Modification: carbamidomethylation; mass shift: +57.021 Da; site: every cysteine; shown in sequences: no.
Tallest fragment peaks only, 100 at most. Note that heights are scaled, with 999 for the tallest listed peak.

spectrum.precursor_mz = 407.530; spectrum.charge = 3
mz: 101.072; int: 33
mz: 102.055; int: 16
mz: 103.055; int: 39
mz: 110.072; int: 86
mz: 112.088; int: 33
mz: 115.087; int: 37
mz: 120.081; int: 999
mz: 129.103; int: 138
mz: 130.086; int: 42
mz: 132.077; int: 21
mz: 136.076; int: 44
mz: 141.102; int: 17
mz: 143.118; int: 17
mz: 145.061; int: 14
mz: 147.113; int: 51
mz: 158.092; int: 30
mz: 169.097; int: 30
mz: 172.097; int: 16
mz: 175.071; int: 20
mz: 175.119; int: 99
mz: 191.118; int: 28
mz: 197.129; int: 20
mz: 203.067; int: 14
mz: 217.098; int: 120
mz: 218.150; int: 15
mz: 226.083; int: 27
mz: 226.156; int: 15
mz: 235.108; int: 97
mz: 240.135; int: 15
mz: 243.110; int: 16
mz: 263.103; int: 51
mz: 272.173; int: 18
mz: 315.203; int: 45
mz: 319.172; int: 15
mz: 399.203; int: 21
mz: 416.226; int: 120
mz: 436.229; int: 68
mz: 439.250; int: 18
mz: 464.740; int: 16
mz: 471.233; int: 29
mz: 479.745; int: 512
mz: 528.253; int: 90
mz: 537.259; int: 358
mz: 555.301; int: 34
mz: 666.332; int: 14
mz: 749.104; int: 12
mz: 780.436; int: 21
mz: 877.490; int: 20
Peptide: FDSGNQRPSGR - 99%
Modifications: none; Chemical formula: C49H77N19O18; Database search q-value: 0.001; Order not shown by the fragments: G4-R7, S9-G10
Matched peaks:
101.072 immonium Q
112.088 immonium R-17
120.081 immonium F
145.061 internal SG
158.092 y1-17
175.071 internal DS-28
175.119 y1
203.067 internal DS
235.108 a2
243.110 internal NQ
263.103 b2
319.172 y3
399.203 y4-17
416.226 y4
436.229 y8^2+
471.233 y9-17^2+
479.745 y9^2+
528.253 y10-18^2+
537.259 y10^2+
555.301 y5-17

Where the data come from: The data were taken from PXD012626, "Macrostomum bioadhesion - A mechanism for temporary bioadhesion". The sample was prepared from Macrostomum lignano. Footprint, tail tissue or PNA pull-down proteins reduced (DTT), alkylated (iodoacetamide), digested with trypsin, chymotrypsin, V8, LysC or LysN, ZipTip C18 cleanup; nano-HPLC C18 column coupled to Q Exactive. The sample: strain: DV1; material: tail tissue; extract: deglycosylated. Protease used: trypsin. For these measurements the instrument was Q Exactive and fragmentation was done by HCD.